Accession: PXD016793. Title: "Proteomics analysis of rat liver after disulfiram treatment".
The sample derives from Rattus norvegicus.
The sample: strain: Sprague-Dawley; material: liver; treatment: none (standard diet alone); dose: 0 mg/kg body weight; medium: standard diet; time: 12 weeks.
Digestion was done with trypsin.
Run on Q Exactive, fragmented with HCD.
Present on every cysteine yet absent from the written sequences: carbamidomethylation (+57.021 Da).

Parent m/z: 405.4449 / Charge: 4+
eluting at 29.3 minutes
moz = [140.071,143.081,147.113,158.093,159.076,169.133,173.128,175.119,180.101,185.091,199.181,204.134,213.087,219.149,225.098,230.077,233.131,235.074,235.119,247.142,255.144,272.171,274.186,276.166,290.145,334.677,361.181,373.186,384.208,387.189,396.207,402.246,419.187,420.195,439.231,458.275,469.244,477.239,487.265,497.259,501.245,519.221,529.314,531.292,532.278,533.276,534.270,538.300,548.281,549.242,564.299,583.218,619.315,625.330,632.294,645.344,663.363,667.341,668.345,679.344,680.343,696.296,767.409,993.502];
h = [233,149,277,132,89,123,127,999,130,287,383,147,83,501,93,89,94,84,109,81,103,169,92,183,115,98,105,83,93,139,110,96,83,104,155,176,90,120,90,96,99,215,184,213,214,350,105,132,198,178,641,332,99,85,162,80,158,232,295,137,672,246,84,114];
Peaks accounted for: 175.119: y1+ +R, 272.171: y2+ +P, 458.275: y4+ +SV, 529.314: y5+ +A, 993.502: y9+, 497.259: y9++, 159.076: b2+ +TG, 158.093: y1-NH3+, 255.144: y2-NH3+
Match: TGGDASHPTEHASVPR, high, 90%
Modified residues: none; Chemical formula: C66H103N23O25; Monoisotopic mass: 1617.7495 Da; Precursor mass error: +0.6 ppm; Explained intensity: 18%; Bonds covered: 6 of 15; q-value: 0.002; Protein match: Golgin subfamily A member 5 (Golga5, Q3ZU82); Location: 90-105; Precursor neutral mass: 1617.750 Da